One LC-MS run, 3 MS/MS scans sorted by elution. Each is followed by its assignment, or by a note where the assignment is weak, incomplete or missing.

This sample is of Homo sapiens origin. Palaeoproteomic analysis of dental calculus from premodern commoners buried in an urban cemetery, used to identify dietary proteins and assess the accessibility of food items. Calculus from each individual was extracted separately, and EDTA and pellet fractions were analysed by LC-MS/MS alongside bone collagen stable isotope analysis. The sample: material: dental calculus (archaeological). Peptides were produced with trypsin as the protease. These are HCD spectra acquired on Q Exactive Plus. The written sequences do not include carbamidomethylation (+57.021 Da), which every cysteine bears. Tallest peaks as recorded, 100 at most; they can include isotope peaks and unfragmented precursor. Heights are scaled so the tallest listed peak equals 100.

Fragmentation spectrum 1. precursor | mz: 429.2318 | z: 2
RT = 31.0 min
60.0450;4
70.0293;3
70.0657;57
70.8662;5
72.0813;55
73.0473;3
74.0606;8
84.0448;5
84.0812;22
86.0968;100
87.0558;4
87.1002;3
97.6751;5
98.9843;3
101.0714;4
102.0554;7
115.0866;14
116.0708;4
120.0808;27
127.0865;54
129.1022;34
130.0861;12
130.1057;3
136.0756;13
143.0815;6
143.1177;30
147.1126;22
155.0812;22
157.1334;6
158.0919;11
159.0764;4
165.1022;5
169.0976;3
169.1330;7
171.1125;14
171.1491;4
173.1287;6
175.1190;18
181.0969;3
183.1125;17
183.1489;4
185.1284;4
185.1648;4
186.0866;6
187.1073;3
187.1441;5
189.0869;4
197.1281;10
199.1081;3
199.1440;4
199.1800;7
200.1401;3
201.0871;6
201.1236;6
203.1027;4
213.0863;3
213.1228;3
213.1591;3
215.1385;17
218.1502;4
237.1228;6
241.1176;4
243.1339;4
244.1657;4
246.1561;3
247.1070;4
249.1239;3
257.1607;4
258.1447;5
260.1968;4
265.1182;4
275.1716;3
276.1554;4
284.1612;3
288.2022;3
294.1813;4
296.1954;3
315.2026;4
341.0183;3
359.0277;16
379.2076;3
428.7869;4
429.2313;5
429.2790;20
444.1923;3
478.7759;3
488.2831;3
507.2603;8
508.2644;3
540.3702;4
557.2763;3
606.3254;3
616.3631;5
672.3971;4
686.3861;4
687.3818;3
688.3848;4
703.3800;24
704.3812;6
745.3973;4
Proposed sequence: GPPVSCIK
Match probability: 65%
Other candidates: something unlisted [35%]
Assignments: 86.0968 [Imm-L/I] | 70.0657 [Imm-P] | 72.0813 [Imm-V] | 127.0865 [a2] | 129.1022 [y1-H2O] | 703.3800 [y6] | 147.1126 [y1] | 155.0812 [b2] | 84.0812 [Imm-K-NH3] | 130.0861 [y1-NH3] | 507.2603 [y4] | 704.3812 [y6 iso1] | 429.2313 [precursor(2+)] | 294.1813 [internal PPV] | 60.0450 [Imm-S] | 260.1968 [y2] | 557.2763 [internal PVSCI] | 606.3254 [y5] | 87.1002 [Imm-L/I iso1] | 130.1057 [y1-H2O iso1] | 284.1612 [internal PVS] | 444.1923 [internal PVSC] | 508.2644 [y4 iso1]

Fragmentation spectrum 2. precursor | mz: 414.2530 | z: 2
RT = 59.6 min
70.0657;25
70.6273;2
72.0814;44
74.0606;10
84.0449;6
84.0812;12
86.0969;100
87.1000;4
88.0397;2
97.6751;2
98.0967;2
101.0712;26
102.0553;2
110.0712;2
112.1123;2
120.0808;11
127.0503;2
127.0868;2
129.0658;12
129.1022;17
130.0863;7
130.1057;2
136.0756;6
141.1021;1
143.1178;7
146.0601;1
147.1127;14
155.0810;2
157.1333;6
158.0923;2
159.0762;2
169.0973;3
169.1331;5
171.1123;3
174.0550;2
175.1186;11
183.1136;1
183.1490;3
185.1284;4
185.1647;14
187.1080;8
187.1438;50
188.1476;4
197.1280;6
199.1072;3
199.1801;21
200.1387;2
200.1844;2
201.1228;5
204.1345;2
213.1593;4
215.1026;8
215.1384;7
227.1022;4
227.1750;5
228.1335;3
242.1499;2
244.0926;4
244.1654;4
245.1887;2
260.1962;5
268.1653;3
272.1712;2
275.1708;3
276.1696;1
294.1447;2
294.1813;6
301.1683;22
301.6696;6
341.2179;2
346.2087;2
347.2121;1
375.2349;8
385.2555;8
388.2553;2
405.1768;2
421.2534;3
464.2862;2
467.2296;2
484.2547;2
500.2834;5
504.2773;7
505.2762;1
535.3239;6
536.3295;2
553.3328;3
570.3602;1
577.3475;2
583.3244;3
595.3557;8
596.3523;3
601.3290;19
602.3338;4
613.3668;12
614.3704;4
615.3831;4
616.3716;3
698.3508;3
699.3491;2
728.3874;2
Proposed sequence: TLPQLAGK
Match probability: 60%
Other candidates: something unlisted [40%]
Assignments: 86.0969 [Imm-L/I] | 187.1438 [a2] | 101.0712 [Imm-Q] | 70.0657 [Imm-P] | 129.1022 [y1-H2O] | 147.1127 [y1] | 84.0812 [Imm-K-NH3] | 613.3668 [y6] | 74.0606 [a1] | 187.1080 [y2-NH3] | 130.0863 [y1-NH3] | 215.1384 [b2] | 84.0449 [Imm-Q-NH3] | 294.1813 [b3-H2O] | 197.1280 [b2-H2O] | 535.3239 [b5-H2O] | 614.3704 [y6 iso1] | 87.1000 [Imm-L/I iso1] | 188.1476 [a2 iso1] | 553.3328 [b5] | 275.1708 [y3] | 204.1345 [y2] | 388.2553 [y4] | 242.1499 [internal LAG] | 130.1057 [y1-H2O iso1] | 536.3295 [b5-H2O iso1]

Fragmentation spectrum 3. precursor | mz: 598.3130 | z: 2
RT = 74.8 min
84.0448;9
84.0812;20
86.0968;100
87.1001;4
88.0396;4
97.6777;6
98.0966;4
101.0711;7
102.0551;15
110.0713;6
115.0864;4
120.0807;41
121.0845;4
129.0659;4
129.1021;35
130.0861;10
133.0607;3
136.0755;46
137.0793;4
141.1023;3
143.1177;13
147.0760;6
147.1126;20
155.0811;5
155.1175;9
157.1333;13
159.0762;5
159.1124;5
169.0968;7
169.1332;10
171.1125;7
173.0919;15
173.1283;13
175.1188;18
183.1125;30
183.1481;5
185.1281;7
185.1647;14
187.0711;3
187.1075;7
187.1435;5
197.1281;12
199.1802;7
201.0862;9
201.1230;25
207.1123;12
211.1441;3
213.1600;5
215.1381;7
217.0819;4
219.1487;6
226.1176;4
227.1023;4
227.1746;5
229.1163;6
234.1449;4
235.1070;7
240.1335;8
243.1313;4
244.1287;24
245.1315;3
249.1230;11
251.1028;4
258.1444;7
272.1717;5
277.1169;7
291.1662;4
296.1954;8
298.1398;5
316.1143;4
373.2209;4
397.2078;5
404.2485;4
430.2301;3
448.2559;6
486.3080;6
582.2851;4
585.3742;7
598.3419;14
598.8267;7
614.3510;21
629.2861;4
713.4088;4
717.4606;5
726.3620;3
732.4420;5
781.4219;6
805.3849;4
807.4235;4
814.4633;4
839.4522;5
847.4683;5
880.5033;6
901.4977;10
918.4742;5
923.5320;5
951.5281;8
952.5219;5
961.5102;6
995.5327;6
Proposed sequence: no reliable match